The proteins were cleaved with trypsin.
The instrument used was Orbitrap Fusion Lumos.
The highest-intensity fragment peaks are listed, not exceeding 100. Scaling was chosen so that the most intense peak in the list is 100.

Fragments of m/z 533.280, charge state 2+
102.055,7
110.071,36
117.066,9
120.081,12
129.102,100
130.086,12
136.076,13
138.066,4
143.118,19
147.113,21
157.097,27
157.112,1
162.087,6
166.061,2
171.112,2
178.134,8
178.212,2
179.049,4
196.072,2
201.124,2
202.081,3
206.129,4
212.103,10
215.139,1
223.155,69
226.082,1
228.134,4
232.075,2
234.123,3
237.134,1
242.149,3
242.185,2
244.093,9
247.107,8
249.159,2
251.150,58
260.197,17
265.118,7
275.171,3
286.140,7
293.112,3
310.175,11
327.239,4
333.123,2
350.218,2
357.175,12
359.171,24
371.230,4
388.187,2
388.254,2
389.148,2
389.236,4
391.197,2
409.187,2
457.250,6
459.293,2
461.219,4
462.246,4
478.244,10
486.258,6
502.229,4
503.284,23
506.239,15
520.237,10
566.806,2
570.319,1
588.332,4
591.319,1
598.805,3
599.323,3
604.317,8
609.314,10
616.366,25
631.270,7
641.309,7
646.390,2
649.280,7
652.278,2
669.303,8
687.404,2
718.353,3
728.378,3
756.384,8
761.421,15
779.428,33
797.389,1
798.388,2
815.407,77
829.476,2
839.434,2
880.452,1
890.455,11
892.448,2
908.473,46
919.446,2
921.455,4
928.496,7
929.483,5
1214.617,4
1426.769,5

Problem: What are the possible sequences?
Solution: HLPNFFYK - 99%

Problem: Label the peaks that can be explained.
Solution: 110.071 [imm(H)], 120.081 [imm(F)], 129.102 [y1-18], 130.086 [y1-17], 136.076 [imm(Y)], 147.113 [y1], 223.155 [a2], 251.150 [b2], 310.175 [y2], 359.171 [int(PNF)], 409.187 [int(NFF)], 457.250 [y3], 462.246 [b4], 506.239 [int(PNFF)], 604.317 [y4], 609.314 [b5], 669.303 [int(PNFFY)], 718.353 [y5], 756.384 [b6], 798.388 [y6-17], 815.407 [y6], 919.446 [b7], 928.496 [y7]

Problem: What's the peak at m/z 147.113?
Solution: At m/z 147.113: y1, corresponding to the last residue (K), charge 1+.

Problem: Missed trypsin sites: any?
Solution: None present.

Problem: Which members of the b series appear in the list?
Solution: b2, b4, b5, b6 and b7.